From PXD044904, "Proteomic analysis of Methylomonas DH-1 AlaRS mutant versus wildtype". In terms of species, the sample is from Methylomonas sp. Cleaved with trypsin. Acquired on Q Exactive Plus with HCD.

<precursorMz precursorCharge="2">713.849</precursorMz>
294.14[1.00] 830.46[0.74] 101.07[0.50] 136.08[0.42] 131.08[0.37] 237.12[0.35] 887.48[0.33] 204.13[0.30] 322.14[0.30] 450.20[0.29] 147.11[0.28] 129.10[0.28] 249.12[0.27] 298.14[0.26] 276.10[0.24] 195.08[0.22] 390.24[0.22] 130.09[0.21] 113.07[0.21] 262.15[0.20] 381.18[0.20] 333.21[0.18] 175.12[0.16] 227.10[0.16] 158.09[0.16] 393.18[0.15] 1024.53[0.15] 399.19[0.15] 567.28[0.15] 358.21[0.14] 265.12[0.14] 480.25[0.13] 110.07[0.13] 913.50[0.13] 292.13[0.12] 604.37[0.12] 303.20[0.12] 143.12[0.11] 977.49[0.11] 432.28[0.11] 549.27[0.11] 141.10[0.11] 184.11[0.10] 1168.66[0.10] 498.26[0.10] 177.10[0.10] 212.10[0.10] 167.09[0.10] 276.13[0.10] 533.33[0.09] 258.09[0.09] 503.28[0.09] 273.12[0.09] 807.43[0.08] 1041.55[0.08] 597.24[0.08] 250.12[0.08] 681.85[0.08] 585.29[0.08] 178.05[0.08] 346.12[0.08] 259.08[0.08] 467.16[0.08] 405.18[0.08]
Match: (+57.02)-TYQM(+15.99)PEATVSVK
Estimated confidence: likely
Fragment ions: 101.07 imm Q, 129.10 y1-H2O, 130.09 y1-NH3, 131.08 a1, 136.08 imm Y, 147.11 y1, 294.14 a2, 298.14 internal-PEA, 322.14 b2, 333.21 y3, 399.19 internal-PEAT, 432.28 y4, 450.20 b3, 480.25 y9-H2O++, 498.26 internal-PEATV, 533.33 y5, 585.29 internal-PEATVS, 597.24 b4, 604.37 y6, 681.85 parent-CH4SO++, 830.46 y8, 913.50 y9-CH4SO, 977.49 y9, 1041.55 y10-CH4SO